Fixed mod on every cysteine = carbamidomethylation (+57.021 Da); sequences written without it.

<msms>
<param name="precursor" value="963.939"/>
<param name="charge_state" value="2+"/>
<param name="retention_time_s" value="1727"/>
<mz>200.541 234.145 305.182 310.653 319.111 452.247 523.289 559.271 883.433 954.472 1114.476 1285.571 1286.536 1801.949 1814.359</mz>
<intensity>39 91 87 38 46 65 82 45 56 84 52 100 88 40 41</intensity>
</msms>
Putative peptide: IGVEDQGNCASSWAFASK
Posterior probability: 90%
Modified residues: only the fixed ones; Elemental formula: C82H123N23O29S; Calculated monoisotopic mass: 1925.8578 Da; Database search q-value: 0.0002; Order not shown by the fragments: I1-Q6, G7-C9, S11-W13, S17-K18
Peak labels:
y(2): 234.145
y(3): 305.182
y(4): 452.247
y(5): 523.289
y(8): 883.433
y(9): 954.472
y(12): 1285.571

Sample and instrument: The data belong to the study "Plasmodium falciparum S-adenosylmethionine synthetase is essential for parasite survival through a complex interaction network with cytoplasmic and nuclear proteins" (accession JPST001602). Sample conditions: organism: Plasmodium falciparum; strain: NF54; extract: streptavidin pull-down of biotinylated proteins; method: nanoLC-MS/MS Orbitrap Exploris 480 DDA positive mode. The peptides come from proteins digested with trypsin. Note that fragmentation was by HCD.